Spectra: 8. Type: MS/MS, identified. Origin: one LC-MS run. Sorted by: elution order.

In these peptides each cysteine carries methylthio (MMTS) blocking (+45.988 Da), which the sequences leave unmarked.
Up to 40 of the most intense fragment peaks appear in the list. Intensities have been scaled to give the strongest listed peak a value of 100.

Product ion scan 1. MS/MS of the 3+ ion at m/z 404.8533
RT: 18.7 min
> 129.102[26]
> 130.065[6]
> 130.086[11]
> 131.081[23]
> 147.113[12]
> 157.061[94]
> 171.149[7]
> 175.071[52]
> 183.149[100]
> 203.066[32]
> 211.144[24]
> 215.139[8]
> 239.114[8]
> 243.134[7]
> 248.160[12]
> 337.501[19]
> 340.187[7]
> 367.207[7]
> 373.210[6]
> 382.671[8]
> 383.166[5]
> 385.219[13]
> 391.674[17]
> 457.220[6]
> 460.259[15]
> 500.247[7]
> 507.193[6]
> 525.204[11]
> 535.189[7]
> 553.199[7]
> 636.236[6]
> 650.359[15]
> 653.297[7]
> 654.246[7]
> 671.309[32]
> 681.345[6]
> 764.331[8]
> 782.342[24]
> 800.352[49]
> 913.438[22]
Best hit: SDPIEGNDHTK - 0.99
PTMs: none | Share of listed intensity explained: 68%
Peaks accounted for: 129.10 y1-H2O; 130.09 y1-NH3; 147.11 y1; 175.07 a2; 183.15 int PI-CO; 203.07 b2; 211.14 int PI; 215.14 int IE-CO; 239.11 int HT; 243.13 int IE; 248.16 y2; 337.50 y9+++; 340.19 int PIE; 367.21 y3-H2O; 385.22 y3; 391.67 y7-H2O++; 457.22 y8++; 500.25 y4; 653.30 y6-H2O; 671.31 y6; 782.34 y7-H2O; 800.35 y7; 913.44 y8

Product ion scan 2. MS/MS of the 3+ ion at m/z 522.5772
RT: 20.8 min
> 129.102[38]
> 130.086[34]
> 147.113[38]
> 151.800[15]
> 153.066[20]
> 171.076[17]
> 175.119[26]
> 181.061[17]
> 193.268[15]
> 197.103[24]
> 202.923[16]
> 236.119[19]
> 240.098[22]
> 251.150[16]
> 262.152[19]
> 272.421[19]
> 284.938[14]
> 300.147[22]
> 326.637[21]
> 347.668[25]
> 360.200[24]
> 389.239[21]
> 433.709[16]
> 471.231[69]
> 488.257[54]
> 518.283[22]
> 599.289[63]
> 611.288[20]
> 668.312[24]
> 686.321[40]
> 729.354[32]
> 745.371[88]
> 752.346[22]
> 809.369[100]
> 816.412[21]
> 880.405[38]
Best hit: GREQQSAGSM[Oxidation]ELEK - 0.99
PTMs: oxidation on M10 | Share of listed intensity explained: 63%
Peaks accounted for: 129.10 y1-H2O; 130.09 y1-NH3; 147.11 y1; 197.10 b2-NH3; 236.12 b4++; 300.15 b5++; 389.24 y3; 471.23 b4; 518.28 y4; 599.29 b5; 668.31 b6-H2O; 686.32 b6; 745.37 y7-CH4SO; 752.35 y6; 809.37 y7; 816.41 y8-CH4SO; 880.41 y8

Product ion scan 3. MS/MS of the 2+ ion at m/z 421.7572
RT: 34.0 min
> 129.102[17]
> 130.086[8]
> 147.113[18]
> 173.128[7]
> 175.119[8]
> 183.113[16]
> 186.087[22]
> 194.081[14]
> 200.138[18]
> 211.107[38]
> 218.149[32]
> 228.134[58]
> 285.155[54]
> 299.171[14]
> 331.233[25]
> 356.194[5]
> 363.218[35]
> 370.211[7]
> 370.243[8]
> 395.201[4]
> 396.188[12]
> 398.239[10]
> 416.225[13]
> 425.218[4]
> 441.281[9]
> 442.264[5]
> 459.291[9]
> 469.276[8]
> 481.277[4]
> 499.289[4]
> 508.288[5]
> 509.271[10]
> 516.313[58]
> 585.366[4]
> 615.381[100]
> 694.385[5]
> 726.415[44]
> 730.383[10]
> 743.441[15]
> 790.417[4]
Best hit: VQVGQIAK - 0.99
PTMs: none | Share of listed intensity explained: 75%
Peaks accounted for: 129.10 y1-H2O; 130.09 y1-NH3; 147.11 y1; 186.09 int GQ; 200.14 a2; 211.11 b2-NH3; 218.15 y2; 228.13 b2; 285.16 int QVG; 299.17 int GQI; 331.23 y3; 398.24 int VGQI; 441.28 y4-H2O; 442.26 y4-NH3; 459.29 y4; 499.29 y5-NH3; 516.31 y5; 615.38 y6; 726.42 y7-NH3; 743.44 y7

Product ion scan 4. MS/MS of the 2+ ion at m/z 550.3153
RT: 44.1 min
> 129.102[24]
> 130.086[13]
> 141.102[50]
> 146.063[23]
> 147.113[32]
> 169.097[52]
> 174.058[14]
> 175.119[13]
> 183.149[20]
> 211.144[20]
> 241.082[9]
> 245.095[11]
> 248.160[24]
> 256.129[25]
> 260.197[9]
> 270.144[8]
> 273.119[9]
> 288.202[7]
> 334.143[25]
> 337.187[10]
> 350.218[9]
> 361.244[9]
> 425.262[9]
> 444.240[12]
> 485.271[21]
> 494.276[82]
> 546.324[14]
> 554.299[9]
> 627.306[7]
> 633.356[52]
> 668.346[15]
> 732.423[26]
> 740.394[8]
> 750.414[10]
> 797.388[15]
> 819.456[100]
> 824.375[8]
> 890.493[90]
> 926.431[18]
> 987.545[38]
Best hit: VLHVQFQTK - 0.90
PTMs: none | Share of listed intensity explained: 13%
Peaks accounted for: 129.10 y1-H2O; 130.09 y1-NH3; 147.11 y1; 248.16 y2; 350.22 b3; 444.24 y7++; 750.41 y6
Probable co-eluting peptide: IPASVSGQITK [z=2] - 211.14 b2; 361.24 y3; 546.32 y5; 633.36 y6; 732.42 y7; 740.39 b8; 819.46 y8; 890.49 y9; 987.55 y10

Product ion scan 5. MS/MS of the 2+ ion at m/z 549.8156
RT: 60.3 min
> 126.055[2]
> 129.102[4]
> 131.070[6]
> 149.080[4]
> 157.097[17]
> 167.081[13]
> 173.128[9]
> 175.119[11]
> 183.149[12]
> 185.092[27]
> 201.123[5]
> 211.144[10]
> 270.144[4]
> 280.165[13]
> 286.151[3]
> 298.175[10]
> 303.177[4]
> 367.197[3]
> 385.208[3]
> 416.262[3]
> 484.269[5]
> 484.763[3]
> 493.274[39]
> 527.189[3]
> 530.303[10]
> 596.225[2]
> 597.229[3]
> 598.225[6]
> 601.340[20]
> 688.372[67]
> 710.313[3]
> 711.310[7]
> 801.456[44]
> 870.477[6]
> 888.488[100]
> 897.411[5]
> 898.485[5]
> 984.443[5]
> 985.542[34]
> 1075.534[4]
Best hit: IPSLSANIQR - 0.99
PTMs: none | Share of listed intensity explained: 88%
Peaks accounted for: 157.10 int PS-CO; 167.08 int PS-H2O; 173.13 int SL-CO; 175.12 y1; 183.15 a2; 185.09 int PS; 201.12 int SL; 211.14 b2; 280.17 b3-H2O; 286.15 y2-NH3; 298.18 b3; 303.18 y2; 385.21 int PSLS; 416.26 y3; 484.27 y9-H2O++; 484.76 y9-NH3++; 493.27 y9++; 530.30 y4; 601.34 y5; 688.37 y6; 801.46 y7; 870.48 y8-H2O; 888.49 y8; 985.54 y9

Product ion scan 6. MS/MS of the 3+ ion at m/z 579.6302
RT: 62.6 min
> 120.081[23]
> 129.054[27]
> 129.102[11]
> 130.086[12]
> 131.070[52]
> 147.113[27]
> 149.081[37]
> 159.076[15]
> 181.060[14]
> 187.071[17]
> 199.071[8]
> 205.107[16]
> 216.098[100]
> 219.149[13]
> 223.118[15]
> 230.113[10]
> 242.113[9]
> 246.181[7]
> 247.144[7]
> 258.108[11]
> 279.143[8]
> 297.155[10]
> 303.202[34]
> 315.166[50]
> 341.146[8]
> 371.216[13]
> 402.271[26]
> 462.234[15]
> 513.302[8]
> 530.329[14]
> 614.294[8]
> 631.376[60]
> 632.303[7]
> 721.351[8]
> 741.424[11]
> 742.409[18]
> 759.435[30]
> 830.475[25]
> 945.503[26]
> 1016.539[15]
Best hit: SQVFSTAADAQTQVGVK - 0.99
PTMs: none | Share of listed intensity explained: 76%
Peaks accounted for: 120.08 immonium F; 129.10 y1-H2O; 130.09 y1-NH3; 147.11 y1; 159.08 int AD-CO; 187.07 int AD; 199.07 b2-NH3; 216.10 b2; 219.15 int VF-CO; 230.11 int QT; 246.18 y2; 247.14 int VF; 258.11 int AAD; 297.16 b3-H2O; 303.20 y3; 315.17 b3; 371.22 y7-H2O++; 402.27 y4; 462.23 b4; 513.30 y5-NH3; 530.33 y5; 631.38 y6; 632.30 b6-H2O; 721.35 b7; 741.42 y7-H2O; 742.41 y7-NH3; 759.44 y7; 830.48 y8; 945.50 y9; 1016.54 y10

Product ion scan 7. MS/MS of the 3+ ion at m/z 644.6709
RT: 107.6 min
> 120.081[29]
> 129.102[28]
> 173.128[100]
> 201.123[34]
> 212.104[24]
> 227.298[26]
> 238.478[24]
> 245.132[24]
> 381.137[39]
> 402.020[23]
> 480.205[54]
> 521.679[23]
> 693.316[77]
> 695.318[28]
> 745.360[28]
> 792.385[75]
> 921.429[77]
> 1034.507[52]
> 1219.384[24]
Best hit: TVTGIQGQLLEVNVVGCR - 0.90
PTMs: only the fixed ones | Share of listed intensity explained: 64%
Peaks accounted for: 173.13 a2; 201.12 b2; 381.14 y3; 480.21 y4; 693.32 y6; 792.39 y7; 921.43 y8; 1034.51 y9

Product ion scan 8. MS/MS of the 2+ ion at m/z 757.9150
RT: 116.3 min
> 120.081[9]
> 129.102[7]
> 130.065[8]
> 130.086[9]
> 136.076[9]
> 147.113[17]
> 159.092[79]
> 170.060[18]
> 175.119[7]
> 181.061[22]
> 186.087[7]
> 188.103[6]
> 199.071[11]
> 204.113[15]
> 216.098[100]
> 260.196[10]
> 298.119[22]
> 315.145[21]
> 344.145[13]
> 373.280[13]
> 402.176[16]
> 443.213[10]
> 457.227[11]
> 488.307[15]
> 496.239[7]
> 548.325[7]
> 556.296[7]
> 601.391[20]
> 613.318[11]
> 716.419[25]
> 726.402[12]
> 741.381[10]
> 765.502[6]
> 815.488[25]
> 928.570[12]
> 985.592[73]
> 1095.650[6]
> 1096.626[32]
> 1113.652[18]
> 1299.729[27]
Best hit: SQWQGLVDLDLIK - 0.99
PTMs: none | Share of listed intensity explained: 78%
Peaks accounted for: 129.10 y1-H2O; 130.09 y1-NH3; 147.11 y1; 159.09 immonium W; 186.09 int QG; 188.10 a2; 199.07 b2-NH3; 216.10 b2; 260.20 y2; 315.15 int QW; 344.15 int DLD; 373.28 y3; 402.18 b3; 443.21 int VDLD; 457.23 int DLDL; 488.31 y4; 548.33 y10-H2O++; 601.39 y5; 716.42 y6; 815.49 y7; 928.57 y8; 985.59 y9; 1096.63 y10-NH3; 1113.65 y10; 1299.73 y11

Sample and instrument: In terms of species, the sample is from Marchantia polymorpha. Protein cleavage by trypsin. Spectra were acquired by HCD fragmentation; the instrument was Orbitrap Exploris 480.